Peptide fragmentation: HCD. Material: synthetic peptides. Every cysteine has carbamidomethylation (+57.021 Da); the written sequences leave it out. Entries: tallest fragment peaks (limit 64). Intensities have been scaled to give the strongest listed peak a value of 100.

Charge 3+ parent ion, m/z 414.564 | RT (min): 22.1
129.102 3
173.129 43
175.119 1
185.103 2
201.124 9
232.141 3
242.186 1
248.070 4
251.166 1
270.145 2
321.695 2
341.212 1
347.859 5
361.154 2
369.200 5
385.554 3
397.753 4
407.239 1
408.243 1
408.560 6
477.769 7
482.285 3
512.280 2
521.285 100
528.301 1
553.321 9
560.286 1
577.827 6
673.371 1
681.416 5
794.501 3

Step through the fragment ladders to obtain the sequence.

At charge 3+, a precursor m/z of 414.564 gives a neutral mass of 1240.670 Da.

y ions read from the C-terminal end; the starting point is water plus a proton (19.018):
y1 175.119: +156.101 = R
y2 232.141: +57.022 = G
y3 369.200: +137.059 = H
y4 482.285: +113.085 = L/I
y5 553.321: +71.036 = A
y6 681.416: +128.095 = K
y7 794.501: +113.085 = L/I
Last y ion to MH+: 447.18 = a gap (residues unknown)

Sequence with mass gaps: (447.18 Da)LKALHGR. L = Leu or Ile.

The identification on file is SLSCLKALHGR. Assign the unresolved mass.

The gap of 447.18 is SLSC(cam), calculated 447.179.
The peptide's calculated mass is 1240.671 Da.

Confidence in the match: 99%
Peaks accounted for: {"173.13": "a2", "175.12": "y1", "185.10": "y3^2+", "201.12": "b2", "232.14": "y2", "242.19": "internal LK", "248.07": "internal SC", "270.15": "b3-H2O", "341.21": "y6^2+", "347.86": "y9^3+", "361.15": "internal LSC", "369.20": "y3", "385.55": "y10^3+", "397.75": "y7^2+", "408.56": "precursor-H2O^3+", "477.77": "y8^2+", "482.29": "y4", "512.28": "y9-H2O^2+", "521.29": "y9^2+", "553.32": "y5", "577.83": "y10^2+", "681.42": "y6", "794.50": "y7"}